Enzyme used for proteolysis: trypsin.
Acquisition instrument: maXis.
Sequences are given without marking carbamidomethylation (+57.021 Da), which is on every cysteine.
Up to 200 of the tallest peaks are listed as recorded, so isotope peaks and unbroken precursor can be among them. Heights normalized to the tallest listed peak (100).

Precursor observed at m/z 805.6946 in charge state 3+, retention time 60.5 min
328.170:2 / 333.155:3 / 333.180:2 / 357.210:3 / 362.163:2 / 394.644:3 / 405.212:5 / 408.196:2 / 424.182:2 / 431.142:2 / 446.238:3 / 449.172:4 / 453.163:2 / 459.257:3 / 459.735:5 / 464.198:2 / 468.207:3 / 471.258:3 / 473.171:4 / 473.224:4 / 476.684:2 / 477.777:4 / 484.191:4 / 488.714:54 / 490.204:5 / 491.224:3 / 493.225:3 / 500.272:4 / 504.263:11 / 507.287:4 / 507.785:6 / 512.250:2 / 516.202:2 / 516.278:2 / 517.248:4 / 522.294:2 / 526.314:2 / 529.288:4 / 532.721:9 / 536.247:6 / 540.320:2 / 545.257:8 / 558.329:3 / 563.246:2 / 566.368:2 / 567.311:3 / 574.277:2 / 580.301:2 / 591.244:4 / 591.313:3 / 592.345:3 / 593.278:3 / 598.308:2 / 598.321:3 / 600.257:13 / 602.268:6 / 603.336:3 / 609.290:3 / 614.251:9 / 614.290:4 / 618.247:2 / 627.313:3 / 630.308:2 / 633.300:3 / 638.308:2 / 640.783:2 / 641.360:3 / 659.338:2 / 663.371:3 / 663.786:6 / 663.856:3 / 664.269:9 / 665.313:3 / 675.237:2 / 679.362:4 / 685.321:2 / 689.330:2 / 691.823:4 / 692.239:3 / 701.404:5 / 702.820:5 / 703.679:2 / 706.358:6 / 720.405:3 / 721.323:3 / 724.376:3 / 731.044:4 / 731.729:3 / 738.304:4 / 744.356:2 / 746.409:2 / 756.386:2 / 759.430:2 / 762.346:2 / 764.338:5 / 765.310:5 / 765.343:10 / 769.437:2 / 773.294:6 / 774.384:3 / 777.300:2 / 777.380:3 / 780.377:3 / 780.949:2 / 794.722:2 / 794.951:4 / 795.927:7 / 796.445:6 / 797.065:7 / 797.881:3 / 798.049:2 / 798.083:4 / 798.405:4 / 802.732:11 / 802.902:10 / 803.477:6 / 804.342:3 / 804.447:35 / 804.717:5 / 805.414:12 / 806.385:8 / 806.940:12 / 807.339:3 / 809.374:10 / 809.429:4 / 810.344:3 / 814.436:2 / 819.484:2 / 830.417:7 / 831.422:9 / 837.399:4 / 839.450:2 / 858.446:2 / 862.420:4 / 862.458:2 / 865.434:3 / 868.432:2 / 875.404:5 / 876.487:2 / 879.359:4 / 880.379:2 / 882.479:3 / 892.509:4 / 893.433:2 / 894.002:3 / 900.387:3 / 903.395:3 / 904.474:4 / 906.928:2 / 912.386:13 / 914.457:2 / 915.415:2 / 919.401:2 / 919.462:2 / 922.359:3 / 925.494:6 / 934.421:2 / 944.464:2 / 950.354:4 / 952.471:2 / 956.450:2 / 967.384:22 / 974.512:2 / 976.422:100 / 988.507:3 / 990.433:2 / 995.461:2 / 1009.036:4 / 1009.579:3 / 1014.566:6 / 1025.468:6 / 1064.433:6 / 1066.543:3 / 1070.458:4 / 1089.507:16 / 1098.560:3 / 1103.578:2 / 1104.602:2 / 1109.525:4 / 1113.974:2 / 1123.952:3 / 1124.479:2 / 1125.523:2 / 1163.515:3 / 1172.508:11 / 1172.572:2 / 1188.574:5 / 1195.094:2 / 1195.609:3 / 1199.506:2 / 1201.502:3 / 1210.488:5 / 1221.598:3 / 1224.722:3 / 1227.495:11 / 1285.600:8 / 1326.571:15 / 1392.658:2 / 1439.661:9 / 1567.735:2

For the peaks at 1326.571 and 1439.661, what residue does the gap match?
It works out to 113.090, which fits leucine or isoleucine (L/I) (residue mass 113.084).

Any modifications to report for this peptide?
No.

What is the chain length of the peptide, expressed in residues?
Length: 20 residues.

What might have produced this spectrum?
YLQMSDDNPYVIPDMEPTMR (very high, 99%)

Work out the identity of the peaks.
976.422 is y8; 488.714 is y8²⁺; 967.384 is b8; 1089.507 is y9; 1326.571 is b11; 504.263 is y4; 1227.495 is b10; 1439.661 is b12; 545.257 is y9²⁺; 536.247 is b4; 1064.433 is b9; 1188.574 is y10; 405.212 is b3; 764.338 is y6; 1210.488 is b10-NH3; 473.171 is int(PDME); 950.354 is b8-NH3; 879.359 is y7; 738.304 is b6; 633.300 is y5; 1199.506 is a10

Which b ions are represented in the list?
b3, b4, b6, b8, b9, b10, b11 and b12.

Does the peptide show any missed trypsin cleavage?
The peptide contains none.

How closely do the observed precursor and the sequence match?
+1.1 ppm, based on a calculated m/z of 805.6937.